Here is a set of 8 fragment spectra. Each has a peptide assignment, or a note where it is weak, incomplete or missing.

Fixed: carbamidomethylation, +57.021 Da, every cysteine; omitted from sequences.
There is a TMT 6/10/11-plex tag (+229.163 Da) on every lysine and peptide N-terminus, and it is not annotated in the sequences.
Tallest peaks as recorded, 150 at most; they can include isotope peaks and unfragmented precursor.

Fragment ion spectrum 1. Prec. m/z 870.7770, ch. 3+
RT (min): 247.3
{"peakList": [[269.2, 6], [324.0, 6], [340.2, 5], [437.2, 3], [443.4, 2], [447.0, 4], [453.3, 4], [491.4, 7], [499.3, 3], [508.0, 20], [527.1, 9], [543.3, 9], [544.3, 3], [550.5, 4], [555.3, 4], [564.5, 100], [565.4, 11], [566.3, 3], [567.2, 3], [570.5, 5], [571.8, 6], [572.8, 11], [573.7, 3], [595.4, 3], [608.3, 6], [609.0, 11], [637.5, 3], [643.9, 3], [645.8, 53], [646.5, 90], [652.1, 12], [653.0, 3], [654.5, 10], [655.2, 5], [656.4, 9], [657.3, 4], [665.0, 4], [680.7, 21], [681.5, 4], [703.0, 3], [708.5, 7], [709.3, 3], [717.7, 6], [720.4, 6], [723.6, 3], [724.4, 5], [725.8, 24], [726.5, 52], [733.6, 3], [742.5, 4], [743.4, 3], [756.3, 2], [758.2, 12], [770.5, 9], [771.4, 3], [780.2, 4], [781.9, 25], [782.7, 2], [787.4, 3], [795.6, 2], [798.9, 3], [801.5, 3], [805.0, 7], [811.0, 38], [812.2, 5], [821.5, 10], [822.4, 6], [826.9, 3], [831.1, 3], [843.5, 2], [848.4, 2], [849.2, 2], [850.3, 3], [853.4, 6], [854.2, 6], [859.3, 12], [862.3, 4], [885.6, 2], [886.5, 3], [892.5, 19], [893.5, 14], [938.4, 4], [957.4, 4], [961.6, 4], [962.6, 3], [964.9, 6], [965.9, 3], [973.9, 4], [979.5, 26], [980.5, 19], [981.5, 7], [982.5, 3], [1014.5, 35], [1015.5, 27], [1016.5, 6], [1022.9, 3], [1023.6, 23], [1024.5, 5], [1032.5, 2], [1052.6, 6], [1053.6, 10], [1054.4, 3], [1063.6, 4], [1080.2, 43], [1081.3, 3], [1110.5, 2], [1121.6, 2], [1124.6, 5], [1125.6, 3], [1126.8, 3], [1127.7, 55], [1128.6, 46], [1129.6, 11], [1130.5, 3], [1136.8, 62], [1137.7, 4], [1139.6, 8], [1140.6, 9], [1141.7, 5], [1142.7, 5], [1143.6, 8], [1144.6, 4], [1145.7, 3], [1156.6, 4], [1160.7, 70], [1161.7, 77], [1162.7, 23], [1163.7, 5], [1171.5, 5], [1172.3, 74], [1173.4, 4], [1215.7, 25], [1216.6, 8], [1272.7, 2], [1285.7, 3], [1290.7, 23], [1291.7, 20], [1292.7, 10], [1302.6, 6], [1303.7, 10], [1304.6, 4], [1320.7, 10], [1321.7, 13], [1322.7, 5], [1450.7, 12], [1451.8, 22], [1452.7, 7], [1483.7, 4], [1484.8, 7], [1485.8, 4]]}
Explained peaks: 269.2 -> y2; 340.2 -> y3; 453.3 -> y4; 508.0 -> b7++; 543.3 -> b3; 544.3 -> b3 isotope; 564.5 -> b8++; 645.8 -> b9++; 656.4 -> b4; 657.3 -> b4 isotope; 725.8 -> b10++; 770.5 -> b5; 771.4 -> b5 isotope; 885.6 -> b6; 1014.5 -> b7; 1015.5 -> b7 isotope; 1063.6 -> y10; 1127.7 -> b8; 1128.6 -> b8 isotope; 1160.7 -> y11; 1290.7 -> b9; 1291.7 -> b9 isotope; 1320.7 -> y12; 1450.7 -> b10; 1483.7 -> y13
Sequence: EAILNDEIYCPPETAVLLASY, probability 90%

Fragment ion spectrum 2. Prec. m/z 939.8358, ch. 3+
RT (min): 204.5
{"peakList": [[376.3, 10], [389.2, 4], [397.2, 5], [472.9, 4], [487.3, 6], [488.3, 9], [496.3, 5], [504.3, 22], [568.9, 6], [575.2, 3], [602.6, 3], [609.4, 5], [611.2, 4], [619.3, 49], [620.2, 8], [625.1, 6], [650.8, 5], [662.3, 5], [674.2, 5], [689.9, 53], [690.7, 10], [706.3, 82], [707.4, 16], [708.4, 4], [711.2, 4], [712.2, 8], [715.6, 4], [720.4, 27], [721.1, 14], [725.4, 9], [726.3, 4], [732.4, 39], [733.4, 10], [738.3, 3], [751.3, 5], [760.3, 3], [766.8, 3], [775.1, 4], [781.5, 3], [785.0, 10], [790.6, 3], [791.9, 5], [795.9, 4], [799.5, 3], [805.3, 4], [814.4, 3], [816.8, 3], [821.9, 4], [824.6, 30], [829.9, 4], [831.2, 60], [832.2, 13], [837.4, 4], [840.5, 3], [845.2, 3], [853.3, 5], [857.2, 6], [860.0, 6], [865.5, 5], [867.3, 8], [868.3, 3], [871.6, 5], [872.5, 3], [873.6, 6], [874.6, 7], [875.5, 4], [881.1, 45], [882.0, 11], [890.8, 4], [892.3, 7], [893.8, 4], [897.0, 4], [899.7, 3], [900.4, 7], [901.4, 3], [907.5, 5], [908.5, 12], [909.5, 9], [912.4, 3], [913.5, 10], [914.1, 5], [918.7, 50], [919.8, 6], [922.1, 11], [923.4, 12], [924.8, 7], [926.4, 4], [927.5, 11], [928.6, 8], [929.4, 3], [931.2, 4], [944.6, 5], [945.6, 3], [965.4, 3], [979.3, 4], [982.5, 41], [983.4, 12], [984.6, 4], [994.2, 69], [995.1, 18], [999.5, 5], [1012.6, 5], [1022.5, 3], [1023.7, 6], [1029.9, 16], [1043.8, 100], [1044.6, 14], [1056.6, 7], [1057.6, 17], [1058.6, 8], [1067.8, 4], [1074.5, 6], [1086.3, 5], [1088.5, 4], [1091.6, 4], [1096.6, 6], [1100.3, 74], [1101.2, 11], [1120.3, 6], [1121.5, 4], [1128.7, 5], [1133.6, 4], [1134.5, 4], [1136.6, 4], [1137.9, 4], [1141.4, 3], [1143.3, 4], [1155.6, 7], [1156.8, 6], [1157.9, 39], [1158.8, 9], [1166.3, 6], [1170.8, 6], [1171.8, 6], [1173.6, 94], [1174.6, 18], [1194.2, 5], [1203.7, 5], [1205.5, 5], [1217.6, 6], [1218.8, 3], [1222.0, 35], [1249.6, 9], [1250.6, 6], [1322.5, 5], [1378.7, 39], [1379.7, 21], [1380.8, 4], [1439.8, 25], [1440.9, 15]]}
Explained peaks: 376.3 -> y1; 504.3 -> y2; 619.3 -> y3; 620.2 -> y3 isotope; 689.9 -> b11++; 720.4 -> y11++; 725.4 -> b5; 726.3 -> b5 isotope; 732.4 -> y4; 733.4 -> y4 isotope; 785.0 -> y12++; 824.6 -> b14++; 853.3 -> b6; 881.1 -> b15++; 918.7 -> y15++; 927.5 -> y6-NH3; 944.6 -> y6; 945.6 -> y6 isotope; 965.4 -> b7-NH3; 982.5 -> b7; 983.4 -> b7 isotope; 994.2 -> b17++; 1043.8 -> b18++; 1057.6 -> y7; 1058.6 -> y7 isotope; 1100.3 -> b19++; 1136.6 -> b9; 1157.9 -> b20++; 1170.8 -> y8; 1222.0 -> b21++; 1249.6 -> b10; 1250.6 -> b10 isotope; 1378.7 -> b11; 1379.7 -> b11 isotope; 1439.8 -> y11; 1440.9 -> y11 isotope
Sequence: HGEGDQEPGLEPGDIIIVLDQK, probability 99%

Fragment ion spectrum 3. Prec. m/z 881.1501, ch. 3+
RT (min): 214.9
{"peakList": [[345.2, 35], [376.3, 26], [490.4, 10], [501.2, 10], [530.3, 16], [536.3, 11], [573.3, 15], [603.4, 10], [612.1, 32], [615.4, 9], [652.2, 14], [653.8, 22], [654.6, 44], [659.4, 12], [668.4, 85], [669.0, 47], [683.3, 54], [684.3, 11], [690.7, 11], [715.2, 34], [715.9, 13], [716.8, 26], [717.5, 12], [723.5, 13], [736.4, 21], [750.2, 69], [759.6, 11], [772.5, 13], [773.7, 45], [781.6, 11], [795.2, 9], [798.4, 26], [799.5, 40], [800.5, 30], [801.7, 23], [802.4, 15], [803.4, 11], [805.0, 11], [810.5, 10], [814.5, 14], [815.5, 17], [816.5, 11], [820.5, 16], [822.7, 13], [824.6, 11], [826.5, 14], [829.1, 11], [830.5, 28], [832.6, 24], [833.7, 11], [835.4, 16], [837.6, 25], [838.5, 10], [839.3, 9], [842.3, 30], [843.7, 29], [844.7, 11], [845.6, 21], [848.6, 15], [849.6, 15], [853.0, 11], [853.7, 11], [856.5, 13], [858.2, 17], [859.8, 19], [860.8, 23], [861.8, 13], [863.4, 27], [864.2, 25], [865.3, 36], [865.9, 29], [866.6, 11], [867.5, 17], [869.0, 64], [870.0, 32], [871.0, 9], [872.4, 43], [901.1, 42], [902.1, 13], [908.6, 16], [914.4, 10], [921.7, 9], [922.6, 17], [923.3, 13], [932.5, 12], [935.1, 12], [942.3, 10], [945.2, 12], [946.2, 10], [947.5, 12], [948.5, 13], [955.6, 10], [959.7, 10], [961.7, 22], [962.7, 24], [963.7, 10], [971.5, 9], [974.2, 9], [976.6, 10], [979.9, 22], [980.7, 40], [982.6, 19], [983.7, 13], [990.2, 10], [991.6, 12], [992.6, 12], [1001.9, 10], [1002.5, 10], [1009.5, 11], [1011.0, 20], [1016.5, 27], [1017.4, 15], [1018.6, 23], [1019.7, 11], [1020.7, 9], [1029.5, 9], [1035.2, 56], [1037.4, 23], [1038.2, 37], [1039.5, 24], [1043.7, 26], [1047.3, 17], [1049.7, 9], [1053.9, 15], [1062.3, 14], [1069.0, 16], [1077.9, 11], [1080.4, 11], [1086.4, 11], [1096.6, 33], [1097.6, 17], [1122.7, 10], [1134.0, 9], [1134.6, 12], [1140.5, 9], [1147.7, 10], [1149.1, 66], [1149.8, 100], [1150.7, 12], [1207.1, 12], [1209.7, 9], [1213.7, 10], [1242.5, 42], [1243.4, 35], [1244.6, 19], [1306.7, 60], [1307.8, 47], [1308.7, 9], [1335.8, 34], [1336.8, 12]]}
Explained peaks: 345.2 -> b1; 376.3 -> y1; 536.3 -> y2; 573.3 -> b3; 653.8 -> y10++; 668.4 -> b7++; 683.3 -> y3; 684.3 -> y3 isotope; 773.7 -> b9++; 798.4 -> y4; 830.5 -> b11++; 856.5 -> y13++; 922.6 -> b13++; 1035.2 -> y14++; 1096.6 -> y8; 1097.6 -> y8 isotope; 1149.1 -> y16++; 1209.7 -> y9; 1306.7 -> y10; 1307.8 -> y10 isotope; 1335.8 -> b7; 1336.8 -> b7 isotope
Sequence: N(+0.98)LDKEYLPIGGLADFCK, probability 98%

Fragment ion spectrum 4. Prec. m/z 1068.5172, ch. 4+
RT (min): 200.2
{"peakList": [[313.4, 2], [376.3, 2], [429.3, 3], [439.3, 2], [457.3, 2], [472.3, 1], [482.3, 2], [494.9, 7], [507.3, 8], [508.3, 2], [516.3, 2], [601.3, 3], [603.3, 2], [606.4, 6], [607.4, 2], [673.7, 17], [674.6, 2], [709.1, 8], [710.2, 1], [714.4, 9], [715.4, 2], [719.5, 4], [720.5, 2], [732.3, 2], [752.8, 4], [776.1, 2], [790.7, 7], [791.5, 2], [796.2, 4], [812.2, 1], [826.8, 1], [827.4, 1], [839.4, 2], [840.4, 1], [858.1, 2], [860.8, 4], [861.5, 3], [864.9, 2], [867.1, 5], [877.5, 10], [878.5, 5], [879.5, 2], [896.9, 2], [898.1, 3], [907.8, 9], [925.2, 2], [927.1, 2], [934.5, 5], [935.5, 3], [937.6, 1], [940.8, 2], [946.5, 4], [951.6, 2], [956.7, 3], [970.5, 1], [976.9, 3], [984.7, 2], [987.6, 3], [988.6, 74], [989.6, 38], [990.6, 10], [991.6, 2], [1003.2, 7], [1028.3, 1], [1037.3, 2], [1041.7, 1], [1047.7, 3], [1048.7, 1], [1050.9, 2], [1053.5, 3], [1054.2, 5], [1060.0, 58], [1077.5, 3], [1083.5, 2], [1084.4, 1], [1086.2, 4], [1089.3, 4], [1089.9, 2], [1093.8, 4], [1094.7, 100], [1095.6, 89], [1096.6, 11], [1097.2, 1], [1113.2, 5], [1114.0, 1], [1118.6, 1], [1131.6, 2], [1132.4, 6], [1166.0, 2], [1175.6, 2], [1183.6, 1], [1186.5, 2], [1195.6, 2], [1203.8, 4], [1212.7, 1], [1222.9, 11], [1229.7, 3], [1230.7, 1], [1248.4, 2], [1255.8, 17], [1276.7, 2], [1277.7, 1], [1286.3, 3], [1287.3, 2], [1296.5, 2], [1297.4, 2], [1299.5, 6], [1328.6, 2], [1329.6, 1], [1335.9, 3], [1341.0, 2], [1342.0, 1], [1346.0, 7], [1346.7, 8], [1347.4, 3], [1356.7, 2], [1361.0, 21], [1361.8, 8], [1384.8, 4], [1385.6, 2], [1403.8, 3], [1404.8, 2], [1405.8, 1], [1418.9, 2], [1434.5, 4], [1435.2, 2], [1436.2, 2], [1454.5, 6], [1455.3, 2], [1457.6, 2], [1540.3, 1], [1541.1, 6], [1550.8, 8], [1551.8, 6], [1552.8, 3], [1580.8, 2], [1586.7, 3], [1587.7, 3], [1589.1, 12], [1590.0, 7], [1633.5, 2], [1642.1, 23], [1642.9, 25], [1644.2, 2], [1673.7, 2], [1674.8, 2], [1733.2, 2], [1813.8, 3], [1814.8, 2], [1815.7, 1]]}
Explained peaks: 376.3 -> y1; 494.9 -> y7++; 507.3 -> y2; 508.3 -> y2 isotope; 601.3 -> b3; 606.4 -> y3; 607.4 -> y3 isotope; 673.7 -> y8++; 709.1 -> y9++; 714.4 -> b4; 715.4 -> b4 isotope; 719.5 -> y4; 720.5 -> y4 isotope; 877.5 -> b5; 878.5 -> b5 isotope; 907.8 -> y20+++; 934.5 -> b6; 935.5 -> b6 isotope; 988.6 -> y7; 989.6 -> y7 isotope; 1094.7 -> b7; 1361.0 -> y20++; 1403.8 -> b10; 1404.8 -> b10 isotope; 1434.5 -> y21++; 1550.8 -> b11; 1551.8 -> b11 isotope; 1589.1 -> y24++; 1642.1 -> b24++
Sequence: EIELYGCPPDFPEEEEEEEESSAKPGDIVMK with an M+1 precursor, probability 99%

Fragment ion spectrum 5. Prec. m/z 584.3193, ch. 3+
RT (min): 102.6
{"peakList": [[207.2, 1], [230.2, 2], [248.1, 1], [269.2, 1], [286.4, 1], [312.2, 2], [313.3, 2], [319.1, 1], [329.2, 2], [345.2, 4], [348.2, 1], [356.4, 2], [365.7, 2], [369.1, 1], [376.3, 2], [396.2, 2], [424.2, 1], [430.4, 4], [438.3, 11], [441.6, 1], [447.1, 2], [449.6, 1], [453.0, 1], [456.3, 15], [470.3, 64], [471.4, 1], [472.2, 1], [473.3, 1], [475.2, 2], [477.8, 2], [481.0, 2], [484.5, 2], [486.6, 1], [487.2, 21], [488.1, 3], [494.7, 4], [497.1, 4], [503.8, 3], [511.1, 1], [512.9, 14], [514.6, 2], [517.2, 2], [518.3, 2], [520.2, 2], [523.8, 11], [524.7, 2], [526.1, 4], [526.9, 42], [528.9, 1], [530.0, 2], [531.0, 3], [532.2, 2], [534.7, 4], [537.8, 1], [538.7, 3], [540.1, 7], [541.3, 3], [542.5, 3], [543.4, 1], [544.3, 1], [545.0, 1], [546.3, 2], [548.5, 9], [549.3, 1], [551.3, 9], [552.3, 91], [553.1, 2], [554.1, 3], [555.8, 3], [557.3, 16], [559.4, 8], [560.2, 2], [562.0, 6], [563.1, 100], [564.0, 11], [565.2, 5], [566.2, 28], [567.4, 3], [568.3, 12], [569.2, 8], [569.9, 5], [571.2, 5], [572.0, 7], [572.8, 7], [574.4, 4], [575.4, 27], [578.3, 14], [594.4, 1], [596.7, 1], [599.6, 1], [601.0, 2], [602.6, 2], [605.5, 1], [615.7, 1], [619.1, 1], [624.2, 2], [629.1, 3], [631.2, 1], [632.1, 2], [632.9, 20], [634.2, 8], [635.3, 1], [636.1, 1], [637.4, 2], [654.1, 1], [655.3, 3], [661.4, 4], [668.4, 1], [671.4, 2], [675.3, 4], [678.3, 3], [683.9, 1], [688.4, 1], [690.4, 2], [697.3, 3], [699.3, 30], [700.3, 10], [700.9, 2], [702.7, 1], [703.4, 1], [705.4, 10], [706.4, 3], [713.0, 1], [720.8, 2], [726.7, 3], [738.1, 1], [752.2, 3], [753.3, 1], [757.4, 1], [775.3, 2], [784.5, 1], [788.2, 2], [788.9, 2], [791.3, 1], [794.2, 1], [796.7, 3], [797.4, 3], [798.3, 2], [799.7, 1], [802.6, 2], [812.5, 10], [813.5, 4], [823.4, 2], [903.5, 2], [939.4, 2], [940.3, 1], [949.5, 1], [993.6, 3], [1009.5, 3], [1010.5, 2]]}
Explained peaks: 329.2 -> y3; 470.3 -> b6++; 475.2 -> y9++; 487.2 -> y5; 488.1 -> y5 isotope; 523.8 -> y10++; 526.9 -> b7++; 559.4 -> y11++; 568.3 -> y6-H2O; 578.3 -> parent-H2O+++; 632.9 -> b9++; 634.2 -> b3; 635.3 -> b3 isotope; 661.4 -> b10++; 697.3 -> y13++; 699.3 -> y7; 700.3 -> y7 isotope; 705.4 -> b4; 706.4 -> b4 isotope; 812.5 -> y8; 813.5 -> y8 isotope; 939.4 -> b6; 940.3 -> b6 isotope
Sequence: QM(+15.99)EAPHIIVGTPGR, probability 99%

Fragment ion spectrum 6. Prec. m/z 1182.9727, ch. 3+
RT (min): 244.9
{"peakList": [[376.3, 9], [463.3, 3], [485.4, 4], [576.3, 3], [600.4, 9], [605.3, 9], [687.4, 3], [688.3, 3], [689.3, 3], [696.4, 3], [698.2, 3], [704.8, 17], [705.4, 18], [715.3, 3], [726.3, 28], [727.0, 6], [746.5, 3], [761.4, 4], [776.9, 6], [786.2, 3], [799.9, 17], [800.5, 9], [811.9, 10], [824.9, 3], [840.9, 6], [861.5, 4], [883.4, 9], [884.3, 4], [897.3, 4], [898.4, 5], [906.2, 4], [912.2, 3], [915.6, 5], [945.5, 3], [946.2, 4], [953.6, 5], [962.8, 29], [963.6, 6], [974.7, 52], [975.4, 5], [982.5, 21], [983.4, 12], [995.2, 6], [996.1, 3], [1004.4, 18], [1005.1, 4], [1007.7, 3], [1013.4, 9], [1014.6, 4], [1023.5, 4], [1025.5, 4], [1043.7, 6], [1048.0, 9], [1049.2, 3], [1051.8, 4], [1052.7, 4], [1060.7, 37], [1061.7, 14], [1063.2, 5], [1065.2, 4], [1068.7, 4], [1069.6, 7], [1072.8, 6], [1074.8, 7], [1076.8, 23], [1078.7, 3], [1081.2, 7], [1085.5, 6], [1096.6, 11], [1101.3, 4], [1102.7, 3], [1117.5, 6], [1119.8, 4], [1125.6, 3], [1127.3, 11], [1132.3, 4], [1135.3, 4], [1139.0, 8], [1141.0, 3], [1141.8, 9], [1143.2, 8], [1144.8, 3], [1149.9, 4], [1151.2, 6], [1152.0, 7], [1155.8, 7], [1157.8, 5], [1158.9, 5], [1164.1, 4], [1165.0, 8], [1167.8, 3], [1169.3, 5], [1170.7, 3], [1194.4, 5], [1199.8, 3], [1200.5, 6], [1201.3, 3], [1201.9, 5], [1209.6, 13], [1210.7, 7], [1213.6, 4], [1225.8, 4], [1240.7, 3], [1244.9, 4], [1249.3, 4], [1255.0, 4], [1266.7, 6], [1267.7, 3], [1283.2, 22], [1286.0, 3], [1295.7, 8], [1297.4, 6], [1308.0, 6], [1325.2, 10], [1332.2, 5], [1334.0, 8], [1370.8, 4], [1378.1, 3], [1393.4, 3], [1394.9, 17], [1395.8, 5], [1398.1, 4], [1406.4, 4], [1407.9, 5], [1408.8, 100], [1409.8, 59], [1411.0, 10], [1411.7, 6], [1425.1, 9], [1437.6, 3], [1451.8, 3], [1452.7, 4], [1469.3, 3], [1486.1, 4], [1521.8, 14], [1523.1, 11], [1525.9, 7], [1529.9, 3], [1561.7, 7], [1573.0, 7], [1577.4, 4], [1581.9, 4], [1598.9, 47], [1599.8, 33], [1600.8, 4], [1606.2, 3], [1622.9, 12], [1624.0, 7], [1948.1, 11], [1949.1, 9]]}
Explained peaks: 376.3 -> y1; 463.3 -> y2; 485.4 -> b3; 600.4 -> b4; 687.4 -> y4-H2O; 704.8 -> y10++; 705.4 -> y4; 799.9 -> b14++; 811.9 -> y12++; 945.5 -> y6-NH3; 962.8 -> b17++; 974.7 -> y15++; 982.5 -> b8; 983.4 -> b8 isotope; 1004.4 -> b18-H2O++; 1013.4 -> b18++; 1048.0 -> y16++; 1060.7 -> b19-H2O++; 1076.8 -> y17++; 1096.6 -> b9; 1169.3 -> y19++; 1209.6 -> b10; 1210.7 -> b10 isotope; 1225.8 -> y20++; 1266.7 -> b11; 1267.7 -> b11 isotope; 1332.2 -> y22++; 1394.9 -> b12; 1395.8 -> b12 isotope; 1408.8 -> y10; 1409.8 -> y10 isotope; 1425.1 -> y24++; 1451.8 -> b13; 1521.8 -> y11; 1598.9 -> b14; 1599.8 -> b14 isotope; 1622.9 -> y12; 1624.0 -> y12 isotope; 1948.1 -> y15; 1949.1 -> y15 isotope
Sequence: LAADPSVVNLGQGFPDITLPSYVQEELSK with an M+1 precursor, probability 99%

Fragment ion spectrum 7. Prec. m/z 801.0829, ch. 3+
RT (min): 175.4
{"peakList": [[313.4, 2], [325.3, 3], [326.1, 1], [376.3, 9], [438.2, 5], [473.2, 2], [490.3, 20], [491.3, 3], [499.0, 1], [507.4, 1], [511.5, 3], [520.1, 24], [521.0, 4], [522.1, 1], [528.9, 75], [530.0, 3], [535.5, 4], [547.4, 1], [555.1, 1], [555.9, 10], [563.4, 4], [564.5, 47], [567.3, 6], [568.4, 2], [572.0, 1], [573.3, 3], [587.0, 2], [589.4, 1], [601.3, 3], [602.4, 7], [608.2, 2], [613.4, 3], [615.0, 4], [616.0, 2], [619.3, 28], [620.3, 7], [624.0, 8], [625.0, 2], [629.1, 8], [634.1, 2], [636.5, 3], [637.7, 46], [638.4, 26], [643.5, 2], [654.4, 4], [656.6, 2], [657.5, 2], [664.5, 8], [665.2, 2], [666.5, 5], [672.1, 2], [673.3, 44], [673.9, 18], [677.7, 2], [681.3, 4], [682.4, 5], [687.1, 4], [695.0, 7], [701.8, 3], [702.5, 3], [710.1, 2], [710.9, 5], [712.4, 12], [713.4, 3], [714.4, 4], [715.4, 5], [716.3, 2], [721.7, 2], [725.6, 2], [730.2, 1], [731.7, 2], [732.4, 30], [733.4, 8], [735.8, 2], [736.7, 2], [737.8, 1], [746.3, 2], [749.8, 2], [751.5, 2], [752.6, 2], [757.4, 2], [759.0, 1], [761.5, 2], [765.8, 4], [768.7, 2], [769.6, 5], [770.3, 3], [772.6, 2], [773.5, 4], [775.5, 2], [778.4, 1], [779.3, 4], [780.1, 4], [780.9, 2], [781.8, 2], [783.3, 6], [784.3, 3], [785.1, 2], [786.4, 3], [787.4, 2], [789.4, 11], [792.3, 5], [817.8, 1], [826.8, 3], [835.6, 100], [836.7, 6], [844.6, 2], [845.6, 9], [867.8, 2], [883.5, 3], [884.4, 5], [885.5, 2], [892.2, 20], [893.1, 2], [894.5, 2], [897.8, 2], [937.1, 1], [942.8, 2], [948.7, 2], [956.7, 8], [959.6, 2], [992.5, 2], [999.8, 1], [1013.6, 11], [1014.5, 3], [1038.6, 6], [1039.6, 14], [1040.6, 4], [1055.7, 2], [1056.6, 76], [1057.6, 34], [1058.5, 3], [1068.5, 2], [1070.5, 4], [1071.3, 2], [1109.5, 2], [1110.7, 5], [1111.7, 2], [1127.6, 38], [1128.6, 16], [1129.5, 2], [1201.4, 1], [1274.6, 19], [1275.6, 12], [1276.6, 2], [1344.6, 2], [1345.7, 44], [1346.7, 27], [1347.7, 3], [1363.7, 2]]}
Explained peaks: 376.3 -> y1; 473.2 -> y2-NH3; 490.3 -> y2; 491.3 -> y2 isotope; 528.9 -> y7++; 564.5 -> b10++; 601.3 -> y3-H2O; 613.4 -> b4; 619.3 -> y3; 620.3 -> y3 isotope; 629.1 -> y9-H2O++ or b11-H2O++; 637.7 -> b11++ or y9++; 664.5 -> b12-H2O++; 673.3 -> b12++; 695.0 -> y11++; 712.4 -> b5; 713.4 -> b5 isotope; 714.4 -> y4-H2O; 715.4 -> y4-NH3; 716.3 -> y4-NH3 isotope; 732.4 -> y4; 733.4 -> y4 isotope; 835.6 -> b15++; 845.6 -> y5 or y14++; 884.4 -> b7; 885.5 -> b7 isotope; 892.2 -> b16++; 1013.6 -> b18++ or b8; 1039.6 -> y7-NH3; 1040.6 -> y7-NH3 isotope; 1056.6 -> y7; 1057.6 -> y7 isotope; 1070.5 -> b9; 1071.3 -> b9 isotope; 1127.6 -> y8; 1128.6 -> y8 isotope; 1274.6 -> y9 or b11; 1345.7 -> b12; 1346.7 -> b12 isotope
Sequence: D(-18.01)ATNVGDEGGFAPNILENK, probability 50% / DAT(-18.01)NVGDEGGFAPNILENK, probability 35%
The doubt is over which residue is modified.

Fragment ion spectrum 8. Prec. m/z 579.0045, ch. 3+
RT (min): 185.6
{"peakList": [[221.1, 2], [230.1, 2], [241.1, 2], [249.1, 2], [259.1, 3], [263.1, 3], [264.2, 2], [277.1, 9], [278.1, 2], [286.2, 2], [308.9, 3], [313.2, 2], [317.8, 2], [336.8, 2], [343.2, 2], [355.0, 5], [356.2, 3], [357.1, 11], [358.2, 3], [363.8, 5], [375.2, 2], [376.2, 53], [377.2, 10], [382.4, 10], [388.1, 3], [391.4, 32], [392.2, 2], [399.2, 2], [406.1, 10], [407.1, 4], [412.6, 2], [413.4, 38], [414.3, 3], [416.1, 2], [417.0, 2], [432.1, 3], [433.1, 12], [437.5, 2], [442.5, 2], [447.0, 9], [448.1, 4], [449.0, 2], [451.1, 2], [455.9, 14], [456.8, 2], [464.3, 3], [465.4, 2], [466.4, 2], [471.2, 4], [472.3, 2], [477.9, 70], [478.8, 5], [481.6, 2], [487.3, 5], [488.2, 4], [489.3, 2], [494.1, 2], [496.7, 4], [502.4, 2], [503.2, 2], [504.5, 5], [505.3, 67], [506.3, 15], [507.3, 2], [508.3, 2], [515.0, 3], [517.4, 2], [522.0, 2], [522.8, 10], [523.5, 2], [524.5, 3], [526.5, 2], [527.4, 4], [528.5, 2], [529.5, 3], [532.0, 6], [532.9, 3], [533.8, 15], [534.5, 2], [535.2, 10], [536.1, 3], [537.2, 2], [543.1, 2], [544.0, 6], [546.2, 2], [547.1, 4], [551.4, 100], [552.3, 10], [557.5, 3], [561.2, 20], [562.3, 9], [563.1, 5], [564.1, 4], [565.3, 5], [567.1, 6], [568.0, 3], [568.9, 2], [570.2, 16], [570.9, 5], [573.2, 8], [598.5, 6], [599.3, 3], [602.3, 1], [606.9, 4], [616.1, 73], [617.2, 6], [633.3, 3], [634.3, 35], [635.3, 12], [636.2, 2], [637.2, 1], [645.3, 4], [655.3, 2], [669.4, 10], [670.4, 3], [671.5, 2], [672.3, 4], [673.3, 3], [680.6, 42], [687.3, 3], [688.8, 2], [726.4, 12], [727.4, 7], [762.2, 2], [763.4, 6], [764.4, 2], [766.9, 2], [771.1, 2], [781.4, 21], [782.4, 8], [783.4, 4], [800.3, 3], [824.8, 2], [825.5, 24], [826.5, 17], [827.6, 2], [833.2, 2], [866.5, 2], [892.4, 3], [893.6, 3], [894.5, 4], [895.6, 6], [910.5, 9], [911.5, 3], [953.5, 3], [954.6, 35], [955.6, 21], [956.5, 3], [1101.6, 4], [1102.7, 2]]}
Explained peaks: 376.2 -> y1; 377.2 -> y1 isotope; 391.4 -> y4++; 413.4 -> b7++; 455.9 -> y5++; 477.9 -> b8++; 487.3 -> y2-H2O; 505.3 -> y2; 506.3 -> y2 isotope; 527.4 -> b3; 533.8 -> y7++; 551.4 -> b9++; 598.5 -> b4; 599.3 -> b4 isotope; 616.1 -> b10++; 634.3 -> y3; 635.3 -> y3 isotope; 669.4 -> b5; 670.4 -> b5 isotope; 680.6 -> b11++; 726.4 -> b6; 727.4 -> b6 isotope; 763.4 -> y4-H2O; 764.4 -> y4-H2O isotope; 781.4 -> y4; 782.4 -> y4 isotope; 825.5 -> b7; 892.4 -> y5-H2O; 910.5 -> y5; 911.5 -> y5 isotope; 954.6 -> b8; 955.6 -> b8 isotope; 1101.6 -> b9; 1102.7 -> b9 isotope
Sequence: LLAAAGVEFEEK, probability 99%

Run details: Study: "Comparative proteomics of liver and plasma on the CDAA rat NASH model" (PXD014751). The analysed material came from Rattus norvegicus. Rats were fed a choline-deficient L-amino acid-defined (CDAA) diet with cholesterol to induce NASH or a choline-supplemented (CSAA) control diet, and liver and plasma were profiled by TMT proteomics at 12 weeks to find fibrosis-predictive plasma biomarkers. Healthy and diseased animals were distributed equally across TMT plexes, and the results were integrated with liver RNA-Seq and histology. Sample details: strain: Han Wistar (RjHan:WI); time: 12 weeks on diet; diet: CDAA and CSAA animals mixed in one TMT plex. Proteolysis was carried out with trypsin. Instrument: Orbitrap Fusion Lumos, CID. Fragment m/z values are accurate only to about 0.5.